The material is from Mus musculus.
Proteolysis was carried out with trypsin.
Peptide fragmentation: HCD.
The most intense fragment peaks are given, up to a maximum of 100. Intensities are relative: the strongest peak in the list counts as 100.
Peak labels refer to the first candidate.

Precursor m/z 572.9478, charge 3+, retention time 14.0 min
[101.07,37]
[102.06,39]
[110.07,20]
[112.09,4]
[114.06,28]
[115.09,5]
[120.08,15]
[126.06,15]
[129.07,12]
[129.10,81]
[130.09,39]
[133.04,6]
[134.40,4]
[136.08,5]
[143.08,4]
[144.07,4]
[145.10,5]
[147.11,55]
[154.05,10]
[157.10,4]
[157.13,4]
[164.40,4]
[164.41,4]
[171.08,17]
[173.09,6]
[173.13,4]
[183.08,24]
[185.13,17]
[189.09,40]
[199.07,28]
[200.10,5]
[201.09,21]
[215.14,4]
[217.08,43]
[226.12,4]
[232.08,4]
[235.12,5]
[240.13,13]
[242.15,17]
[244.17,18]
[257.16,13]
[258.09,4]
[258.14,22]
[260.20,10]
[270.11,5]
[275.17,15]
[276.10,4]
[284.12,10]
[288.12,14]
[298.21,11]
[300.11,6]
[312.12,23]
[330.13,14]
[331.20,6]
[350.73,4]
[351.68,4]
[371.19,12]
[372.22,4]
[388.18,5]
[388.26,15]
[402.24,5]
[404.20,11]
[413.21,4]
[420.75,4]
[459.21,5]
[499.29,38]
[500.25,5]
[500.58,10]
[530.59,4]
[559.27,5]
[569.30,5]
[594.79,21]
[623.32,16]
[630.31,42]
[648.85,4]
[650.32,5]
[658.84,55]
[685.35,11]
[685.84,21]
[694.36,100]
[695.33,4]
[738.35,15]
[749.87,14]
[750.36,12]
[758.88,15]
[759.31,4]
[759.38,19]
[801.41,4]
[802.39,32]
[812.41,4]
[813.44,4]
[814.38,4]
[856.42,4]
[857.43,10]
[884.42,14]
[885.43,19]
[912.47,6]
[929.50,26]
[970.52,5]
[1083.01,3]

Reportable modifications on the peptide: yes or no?
Yes: acetylation on the N-terminus, carbamidomethylation on C6 and carbamidomethylation on C14.

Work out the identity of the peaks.
147.11 [y1] | 404.20 [y3] | 929.50 [y8] | 623.32 [y10^2] | 658.84 [y11^2] | 694.36 [y12^2] | 758.88 [y13^2] | 802.39 [y14^2] | 114.06 [b1] | 201.09 [b2] | 330.13 [b3] | 129.10 [y1-H2O] | 130.09 [y1-NH3] | 912.47 [y8-NH3] | 650.32 [y11-NH3^2] | 685.35 [y12-H2O^2] | 685.84 [y12-NH3^2] | 749.87 [y13-H2O^2] | 750.36 [y13-NH3^2] | 183.08 [b2-H2O] | 312.12 [b3-H2O] | 173.09 [a2] | 270.11 [internal SEA-H2O] | 288.12 [internal SEA] | 388.18 [internal AC(+57.02)R] | 459.21 [internal AAC(+57.02)R] | 102.06 [E immonium] | 112.09 [R-NH3 immonium] | 133.04 [C(cam) immonium] | 759.38 [y13^2 M+1]

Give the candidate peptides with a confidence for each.
(+42.01)-ASEAAC(+57.02)RPSGKRPC(+57.02)K
Match confidence: high, 99%

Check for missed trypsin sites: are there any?
It contains 1, located after K11.

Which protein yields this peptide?
Isoform 2 of Interleukin-1 receptor antagonist protein (Il1rn, P25085-2), residues 2 to 16.

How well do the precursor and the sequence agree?
Against the calculated m/z of 572.9471, the error is +1.2 ppm.

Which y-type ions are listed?
y1, y3, y8, y10, y11, y12, y13 and y14.